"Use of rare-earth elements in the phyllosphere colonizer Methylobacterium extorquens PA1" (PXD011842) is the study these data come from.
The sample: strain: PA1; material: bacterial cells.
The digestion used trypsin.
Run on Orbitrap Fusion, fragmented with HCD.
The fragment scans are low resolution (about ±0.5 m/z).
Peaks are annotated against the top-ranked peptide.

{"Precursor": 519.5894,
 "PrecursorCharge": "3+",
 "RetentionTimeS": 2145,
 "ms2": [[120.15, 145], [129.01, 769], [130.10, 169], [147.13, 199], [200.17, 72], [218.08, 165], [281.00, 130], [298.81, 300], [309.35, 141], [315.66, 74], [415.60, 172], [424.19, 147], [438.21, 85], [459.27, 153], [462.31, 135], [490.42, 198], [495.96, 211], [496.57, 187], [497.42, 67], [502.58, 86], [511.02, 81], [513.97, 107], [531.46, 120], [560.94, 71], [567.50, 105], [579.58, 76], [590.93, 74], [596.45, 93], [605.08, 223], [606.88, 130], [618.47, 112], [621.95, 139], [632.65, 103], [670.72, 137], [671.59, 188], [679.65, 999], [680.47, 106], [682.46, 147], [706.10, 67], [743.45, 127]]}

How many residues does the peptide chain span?
Residues: 13.

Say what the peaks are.
147.13: y(1) +K; 218.08: y(2) +A; 567.50: y(5) +AFM; 682.46: y(6) +D; 415.60: y(7)^2 +F; 621.95: y(10)^2 +REQ; 679.65: y(11)^2 +D; 743.45: y(12)^2 +K; 438.21: b(7)^2; 531.46: b(9)^2 +DA; 605.08: b(10)^2 +F; 706.10: b(12)^2 +MA; 129.01: y(1)-H2O; 513.97: prec-H2O^3; 120.15: Imm-F

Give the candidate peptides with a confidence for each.
1) AKDREQFDAFMAK (0.99)